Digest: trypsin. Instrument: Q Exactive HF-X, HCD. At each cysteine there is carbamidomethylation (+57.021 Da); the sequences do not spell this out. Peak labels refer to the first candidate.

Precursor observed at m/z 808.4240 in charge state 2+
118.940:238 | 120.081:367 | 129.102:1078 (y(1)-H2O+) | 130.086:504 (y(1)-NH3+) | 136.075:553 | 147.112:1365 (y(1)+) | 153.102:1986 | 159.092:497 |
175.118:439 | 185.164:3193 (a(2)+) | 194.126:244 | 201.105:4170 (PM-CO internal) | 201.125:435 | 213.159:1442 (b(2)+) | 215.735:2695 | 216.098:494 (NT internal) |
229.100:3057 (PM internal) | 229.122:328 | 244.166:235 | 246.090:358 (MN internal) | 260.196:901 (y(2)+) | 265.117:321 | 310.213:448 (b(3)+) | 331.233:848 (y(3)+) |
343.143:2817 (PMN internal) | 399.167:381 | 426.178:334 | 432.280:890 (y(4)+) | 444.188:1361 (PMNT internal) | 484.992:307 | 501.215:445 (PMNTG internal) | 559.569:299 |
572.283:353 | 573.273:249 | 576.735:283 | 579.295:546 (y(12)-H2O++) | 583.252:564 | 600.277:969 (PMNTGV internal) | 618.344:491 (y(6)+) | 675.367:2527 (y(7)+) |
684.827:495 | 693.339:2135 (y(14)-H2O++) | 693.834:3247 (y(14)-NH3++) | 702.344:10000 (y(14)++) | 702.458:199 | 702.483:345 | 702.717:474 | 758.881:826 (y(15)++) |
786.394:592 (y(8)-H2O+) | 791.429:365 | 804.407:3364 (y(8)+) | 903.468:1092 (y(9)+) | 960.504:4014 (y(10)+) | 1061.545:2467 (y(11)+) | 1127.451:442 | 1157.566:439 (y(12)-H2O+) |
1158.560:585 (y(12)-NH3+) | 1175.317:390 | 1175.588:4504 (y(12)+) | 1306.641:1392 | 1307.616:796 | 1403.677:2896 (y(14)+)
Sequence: VLPMNTGVEGGETALK
Confidence in the match: secure, 99%
Molecular formula: C69H118N18O24S | Error: +2.9 ppm | Intensity explained: 80% | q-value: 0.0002